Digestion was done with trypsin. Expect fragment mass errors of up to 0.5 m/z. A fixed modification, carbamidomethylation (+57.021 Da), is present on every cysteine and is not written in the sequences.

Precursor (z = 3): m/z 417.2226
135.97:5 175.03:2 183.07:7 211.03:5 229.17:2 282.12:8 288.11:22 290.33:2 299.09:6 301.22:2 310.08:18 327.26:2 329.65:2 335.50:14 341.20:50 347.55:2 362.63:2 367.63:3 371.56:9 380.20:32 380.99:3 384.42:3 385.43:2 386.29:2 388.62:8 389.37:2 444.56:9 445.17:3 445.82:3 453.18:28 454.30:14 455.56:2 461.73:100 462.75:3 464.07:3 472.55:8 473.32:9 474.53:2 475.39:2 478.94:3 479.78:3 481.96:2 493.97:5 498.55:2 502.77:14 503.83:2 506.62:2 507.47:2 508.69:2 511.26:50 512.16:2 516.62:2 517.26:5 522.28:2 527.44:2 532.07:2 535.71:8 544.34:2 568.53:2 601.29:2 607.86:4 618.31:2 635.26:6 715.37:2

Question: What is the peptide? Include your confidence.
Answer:
#1 EVVYKNNDIR (prob. 99%)

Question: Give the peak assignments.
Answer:
135.97 → Y immonium
175.03 → y1
229.17 → b2
288.11 → y2
310.08 → b5^2+ or b3-H2O
341.20 → y8^3+
371.56 → y6-H2O^2+ or y6-NH3^2+
380.20 → y6^2+
453.18 → y7-NH3^2+ or y7-H2O^2+
461.73 → y7^2+
502.77 → y8-NH3^2+ or y8-H2O^2+
511.26 → y8^2+
517.26 → y4

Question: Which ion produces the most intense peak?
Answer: m/z 461.73 corresponds to y7^2+, i.e. the last 7 residues (YKNNDIR), charge 2+.

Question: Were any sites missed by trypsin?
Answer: 1; cleavage was missed after K5.

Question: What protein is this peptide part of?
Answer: Neurexin-3 (Nrxn3, Q6P9K9, Mus musculus), residues 407 to 416; the same sequence is also encoded elsewhere (other genes: 3).